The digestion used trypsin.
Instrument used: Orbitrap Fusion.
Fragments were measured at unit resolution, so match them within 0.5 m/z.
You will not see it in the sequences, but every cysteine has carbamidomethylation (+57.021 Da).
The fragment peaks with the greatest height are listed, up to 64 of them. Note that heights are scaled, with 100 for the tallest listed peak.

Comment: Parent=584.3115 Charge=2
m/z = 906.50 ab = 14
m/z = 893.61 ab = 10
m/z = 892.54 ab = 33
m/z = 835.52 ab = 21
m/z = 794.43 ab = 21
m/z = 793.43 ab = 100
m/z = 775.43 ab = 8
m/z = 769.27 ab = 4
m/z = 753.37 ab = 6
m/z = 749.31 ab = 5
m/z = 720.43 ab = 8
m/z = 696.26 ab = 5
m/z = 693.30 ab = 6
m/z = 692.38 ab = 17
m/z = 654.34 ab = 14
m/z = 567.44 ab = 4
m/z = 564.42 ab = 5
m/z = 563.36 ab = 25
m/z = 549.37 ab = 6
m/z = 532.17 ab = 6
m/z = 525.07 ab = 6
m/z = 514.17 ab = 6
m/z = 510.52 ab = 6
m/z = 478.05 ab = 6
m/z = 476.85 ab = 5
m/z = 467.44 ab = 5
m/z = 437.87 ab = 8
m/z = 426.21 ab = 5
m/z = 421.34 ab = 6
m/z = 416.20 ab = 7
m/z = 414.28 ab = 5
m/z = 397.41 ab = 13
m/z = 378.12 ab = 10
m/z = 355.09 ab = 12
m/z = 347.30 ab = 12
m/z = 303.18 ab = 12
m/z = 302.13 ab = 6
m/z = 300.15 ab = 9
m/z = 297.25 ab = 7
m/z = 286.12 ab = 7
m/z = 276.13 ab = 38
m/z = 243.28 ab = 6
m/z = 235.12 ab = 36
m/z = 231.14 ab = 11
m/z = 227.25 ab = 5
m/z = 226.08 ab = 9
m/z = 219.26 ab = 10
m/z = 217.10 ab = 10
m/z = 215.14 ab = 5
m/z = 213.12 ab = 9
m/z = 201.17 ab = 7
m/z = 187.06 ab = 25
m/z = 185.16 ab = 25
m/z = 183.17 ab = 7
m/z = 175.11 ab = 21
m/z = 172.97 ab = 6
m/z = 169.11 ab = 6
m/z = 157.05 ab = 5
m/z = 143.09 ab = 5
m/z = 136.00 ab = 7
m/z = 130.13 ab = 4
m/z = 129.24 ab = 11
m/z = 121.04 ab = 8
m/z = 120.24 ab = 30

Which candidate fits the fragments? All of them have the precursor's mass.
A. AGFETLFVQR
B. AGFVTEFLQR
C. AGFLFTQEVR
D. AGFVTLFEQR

Choice B, AGFVTEFLQR.

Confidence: 0.99
Peak annotations: F immonium = 120.24 | y1-H2O = 157.05 | y1 = 175.11 | b3 = 276.13 | y2-NH3 = 286.12 | y2 = 303.18 | y6^2+ = 397.41 | y3 = 416.20 | y7-H2O^2+ = 437.87 | y4 = 563.36 | y4 13C = 564.42 | y5 = 692.38 | y5 13C = 693.30 | y6-H2O = 775.43 | y6 = 793.43 | y6 13C = 794.43 | y7 = 892.54 | y7 13C = 893.61